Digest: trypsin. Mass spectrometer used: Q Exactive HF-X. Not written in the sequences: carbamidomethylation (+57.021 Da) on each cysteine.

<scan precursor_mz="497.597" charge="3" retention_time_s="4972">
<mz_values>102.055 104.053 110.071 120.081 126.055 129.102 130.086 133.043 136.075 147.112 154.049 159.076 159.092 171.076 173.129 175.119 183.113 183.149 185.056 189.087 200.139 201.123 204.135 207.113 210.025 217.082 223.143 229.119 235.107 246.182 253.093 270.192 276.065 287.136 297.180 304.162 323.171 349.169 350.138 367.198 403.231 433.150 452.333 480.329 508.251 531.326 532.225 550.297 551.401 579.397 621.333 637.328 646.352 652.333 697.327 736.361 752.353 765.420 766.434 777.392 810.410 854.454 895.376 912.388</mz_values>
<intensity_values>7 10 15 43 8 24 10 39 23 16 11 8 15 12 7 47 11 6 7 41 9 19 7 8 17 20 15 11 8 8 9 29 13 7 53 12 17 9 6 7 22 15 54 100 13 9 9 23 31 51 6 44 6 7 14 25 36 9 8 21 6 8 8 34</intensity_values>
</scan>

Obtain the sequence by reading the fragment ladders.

The 3+ precursor at m/z 497.597 corresponds to a neutral mass of 1489.769 Da.

y fragments, read from the C-terminus, starting with one water and one proton (19.018):
y1 175.119: +156.101 = R
y2 304.162: +129.043 = E
y3 403.231: +99.069 = V
y4 550.297: +147.066 = F
y5 637.328: +87.031 = S
y6 752.353: +115.025 = D
y7 912.388: +160.035 = C(+57.02)
Interval from the last y ion to the full peptide (MH+): 578.39 = a stretch of undetermined residues

Starting from a proton (1.007), the b series reads from the N-terminus:
b2 270.192: +269.185 = a gap that may be L/I + R (this step gives no order)
b4 480.329: +210.137 = a gap that may be L/I + P (this step gives no order)
b5 579.397: +99.068 = V
b7 854.454: +275.057 = a gap that may be C(+57.02) + D (this step gives no order)

From these steps alone: [gap 269.185][gap 210.137]VCDSFVER.

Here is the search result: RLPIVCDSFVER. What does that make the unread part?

269.185 Da is RL, whose residues add up to 269.185.
210.137 Da is PI, whose residues add up to 210.137.
The peptide's calculated mass is 1489.771 Da.

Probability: 99%
Peak labels:
m/z 102.055: immonium E
m/z 120.081: immonium F
m/z 133.043: immonium C(cam)
m/z 175.119: y(1)
m/z 270.192: b(2)
m/z 287.136: y(2)-17
m/z 304.162: y(2)
m/z 403.231: y(3)
m/z 452.333: a(4)
m/z 480.329: b(4)
m/z 550.297: y(4)
m/z 551.401: a(5)
m/z 579.397: b(5)
m/z 637.328: y(5)
m/z 752.353: y(6)
m/z 854.454: b(7)
m/z 912.388: y(7)